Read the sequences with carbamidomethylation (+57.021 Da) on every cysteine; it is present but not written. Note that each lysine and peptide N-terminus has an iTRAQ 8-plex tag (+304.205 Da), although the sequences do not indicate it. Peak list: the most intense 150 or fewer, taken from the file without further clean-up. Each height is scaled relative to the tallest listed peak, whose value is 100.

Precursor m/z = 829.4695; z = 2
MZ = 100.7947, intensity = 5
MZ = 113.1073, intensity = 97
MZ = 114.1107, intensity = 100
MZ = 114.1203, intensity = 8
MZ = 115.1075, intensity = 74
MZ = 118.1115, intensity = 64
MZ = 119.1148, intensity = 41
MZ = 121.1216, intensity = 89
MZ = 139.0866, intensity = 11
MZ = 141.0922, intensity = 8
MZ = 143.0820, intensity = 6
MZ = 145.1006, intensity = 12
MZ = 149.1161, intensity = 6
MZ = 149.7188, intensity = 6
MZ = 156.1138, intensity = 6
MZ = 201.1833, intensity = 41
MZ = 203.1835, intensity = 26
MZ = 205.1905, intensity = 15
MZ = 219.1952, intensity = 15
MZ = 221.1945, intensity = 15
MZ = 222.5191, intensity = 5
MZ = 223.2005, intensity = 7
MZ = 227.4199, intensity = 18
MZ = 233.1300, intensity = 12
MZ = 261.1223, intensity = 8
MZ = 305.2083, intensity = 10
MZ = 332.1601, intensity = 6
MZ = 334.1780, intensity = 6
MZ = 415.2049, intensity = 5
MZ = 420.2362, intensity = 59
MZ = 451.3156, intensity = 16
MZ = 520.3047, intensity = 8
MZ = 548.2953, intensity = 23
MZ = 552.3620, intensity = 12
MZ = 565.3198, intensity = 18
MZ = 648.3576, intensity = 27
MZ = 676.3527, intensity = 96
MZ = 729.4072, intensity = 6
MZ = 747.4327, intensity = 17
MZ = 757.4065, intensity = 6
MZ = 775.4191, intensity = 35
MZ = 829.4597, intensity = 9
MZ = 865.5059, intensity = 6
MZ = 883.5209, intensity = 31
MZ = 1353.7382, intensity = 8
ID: DQQVPYATK
Chance of being right: 0.99
Monoisotopic mass: 1656.9296 Da
Error: -3.1 ppm
Intensity explained: 74%
Backbone bonds with an ion: 6 of 8
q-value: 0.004
Neutral mass: 1656.924 Da
Identified fragments: 113.1073 reporter ion, 114.1107 reporter ion, 114.1203 reporter ion, 115.1075 reporter ion, 118.1115 reporter ion, 119.1148 reporter ion, 121.1216 reporter ion, 261.1223 int. PY, 305.2083 intact tag, 332.1601 int. PYA, 420.2362 b1, 451.3156 y1, 520.3047 a2, 548.2953 b2, 552.3620 y2, 648.3576 a3, 676.3527 b3, 757.4065 b4-18, 775.4191 b4, 865.5059 y5-18, 883.5209 y5

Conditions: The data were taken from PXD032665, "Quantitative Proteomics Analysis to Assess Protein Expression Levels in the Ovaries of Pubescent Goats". Source species: Capra hircus. The sample: strain: Anhui white goat; material: ovary; itraq mix: prepubertal and pubertal ovaries. Peptides were generated by digestion with trypsin. The experiment used Q Exactive HF as its mass spectrometer.